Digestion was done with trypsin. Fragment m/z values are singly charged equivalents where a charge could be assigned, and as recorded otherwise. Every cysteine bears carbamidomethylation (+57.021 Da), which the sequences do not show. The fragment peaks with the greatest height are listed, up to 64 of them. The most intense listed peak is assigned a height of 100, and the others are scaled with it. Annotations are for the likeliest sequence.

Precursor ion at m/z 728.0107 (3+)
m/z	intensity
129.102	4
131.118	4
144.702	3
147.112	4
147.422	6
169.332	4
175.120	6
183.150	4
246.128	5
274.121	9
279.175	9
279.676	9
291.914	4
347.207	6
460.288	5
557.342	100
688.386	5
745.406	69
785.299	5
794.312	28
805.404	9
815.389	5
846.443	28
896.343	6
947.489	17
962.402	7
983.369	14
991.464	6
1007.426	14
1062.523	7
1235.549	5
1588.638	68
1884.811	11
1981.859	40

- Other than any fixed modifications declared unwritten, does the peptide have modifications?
  Yes, this peptide has oxidation on M3.

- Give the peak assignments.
  m/z 175.120: y1
m/z 246.128: a2
m/z 274.121: b2
m/z 279.175: y5(2+)
m/z 347.207: y3
m/z 460.288: y4
m/z 557.342: y5
m/z 688.386: y6
m/z 745.406: y7
m/z 846.443: y8
m/z 947.489: y9
m/z 1007.426: b8
m/z 1062.523: y10
m/z 1235.549: b10

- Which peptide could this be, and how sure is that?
  LCM(ox)VDKDELDTTGMPLTAR
Confidence: near certain
Competing matches: none found

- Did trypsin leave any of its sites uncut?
  The sequence shows 1: after K6.

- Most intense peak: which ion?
  The peak at m/z 557.342 comes from y5, that is, the last 5 residues (PLTAR), charge 1+.